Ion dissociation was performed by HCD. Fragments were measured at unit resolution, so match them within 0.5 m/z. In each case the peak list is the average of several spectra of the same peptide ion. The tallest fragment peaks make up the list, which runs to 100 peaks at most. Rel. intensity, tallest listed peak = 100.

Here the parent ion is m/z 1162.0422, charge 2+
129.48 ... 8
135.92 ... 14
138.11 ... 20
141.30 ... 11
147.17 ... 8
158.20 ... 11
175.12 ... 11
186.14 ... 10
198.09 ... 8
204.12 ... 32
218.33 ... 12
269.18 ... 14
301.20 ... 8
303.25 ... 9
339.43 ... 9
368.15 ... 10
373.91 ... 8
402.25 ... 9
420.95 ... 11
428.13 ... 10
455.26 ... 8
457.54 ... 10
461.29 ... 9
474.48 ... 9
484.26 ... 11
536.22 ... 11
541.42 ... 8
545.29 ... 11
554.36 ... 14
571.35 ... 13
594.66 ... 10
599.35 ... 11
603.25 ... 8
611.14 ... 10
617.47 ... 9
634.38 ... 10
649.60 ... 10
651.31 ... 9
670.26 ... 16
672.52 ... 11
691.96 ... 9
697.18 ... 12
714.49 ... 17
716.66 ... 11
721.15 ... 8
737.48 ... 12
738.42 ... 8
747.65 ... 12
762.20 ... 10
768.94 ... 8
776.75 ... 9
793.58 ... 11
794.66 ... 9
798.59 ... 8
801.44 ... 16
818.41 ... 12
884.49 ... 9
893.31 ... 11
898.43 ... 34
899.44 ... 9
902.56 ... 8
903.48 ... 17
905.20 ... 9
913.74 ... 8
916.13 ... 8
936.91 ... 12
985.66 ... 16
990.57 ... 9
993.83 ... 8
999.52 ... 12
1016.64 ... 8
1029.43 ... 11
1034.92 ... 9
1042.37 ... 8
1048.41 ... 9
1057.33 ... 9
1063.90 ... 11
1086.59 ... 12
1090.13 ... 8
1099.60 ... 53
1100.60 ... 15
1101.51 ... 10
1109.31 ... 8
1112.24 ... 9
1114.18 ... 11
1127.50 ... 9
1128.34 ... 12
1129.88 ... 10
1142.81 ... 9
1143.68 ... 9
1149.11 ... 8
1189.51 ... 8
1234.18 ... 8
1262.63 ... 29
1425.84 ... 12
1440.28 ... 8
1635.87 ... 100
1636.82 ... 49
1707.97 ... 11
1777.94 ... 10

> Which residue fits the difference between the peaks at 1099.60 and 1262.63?
Measured gap 163.03 versus residue mass 163.06: a match to tyrosine (Y).

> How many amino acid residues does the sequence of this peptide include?
A total of 25 residues.

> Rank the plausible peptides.
GSAVAC(+57.02)AAPLYYGGSPSPGVGGGDR, 99%

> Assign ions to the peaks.
175.12 [y1], 461.29 [y5], 714.49 [y8], 801.44 [y9], 985.66 [y11], 1099.60 [y13], 1262.63 [y14], 1635.87 [y17], 1777.94 [y19], 1090.13 [y23++], 158.20 [y1-NH3], 198.09 [b3-H2O], 368.15 [b5-H2O], 670.26 [b8-H2O], 599.35 [b7-H2O or y7-H2O], 617.47 [y7 or b7], 898.43 [y10 or b10], 1425.84 [y15 or b15], 1100.60 [y13 isotope], 1636.82 [y17 isotope]

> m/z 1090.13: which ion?
The signal at m/z 1090.13 corresponds to y23++, namely the last 23 residues (AVACAAPLYYGGSPSPGVGGGDR), charge 2+.